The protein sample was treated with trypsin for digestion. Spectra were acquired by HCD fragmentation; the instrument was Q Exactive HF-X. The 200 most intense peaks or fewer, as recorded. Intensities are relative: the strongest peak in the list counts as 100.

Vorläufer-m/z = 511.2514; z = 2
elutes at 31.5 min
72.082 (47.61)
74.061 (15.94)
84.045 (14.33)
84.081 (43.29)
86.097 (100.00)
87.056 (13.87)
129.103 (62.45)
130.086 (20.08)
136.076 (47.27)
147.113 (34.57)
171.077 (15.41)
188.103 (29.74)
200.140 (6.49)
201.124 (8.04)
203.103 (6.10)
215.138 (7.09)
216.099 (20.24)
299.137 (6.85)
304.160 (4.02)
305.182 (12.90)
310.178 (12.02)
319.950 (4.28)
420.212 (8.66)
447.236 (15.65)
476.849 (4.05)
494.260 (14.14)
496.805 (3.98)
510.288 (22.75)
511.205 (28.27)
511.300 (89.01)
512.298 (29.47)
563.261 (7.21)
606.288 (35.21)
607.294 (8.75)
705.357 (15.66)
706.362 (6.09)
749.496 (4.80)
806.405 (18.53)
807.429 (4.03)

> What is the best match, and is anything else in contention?
1. NTTVWDSAK | 0.99

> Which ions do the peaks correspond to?
- 72.082: imm(V)
- 74.061: imm(T)
- 84.081: imm(K-NH3)
- 87.056: a1
- 129.103: y1-H2O
- 130.086: y1-NH3
- 147.113: y1
- 188.103: a2
- 200.140: y2-H2O
- 201.124: y2-NH3
- 203.103: internal TT
- 216.099: b2
- 299.137: b3-H2O
- 305.182: y3
- 420.212: y4
- 606.288: y5
- 607.294: y5+i
- 705.357: y6
- 706.362: y6+i
- 806.405: y7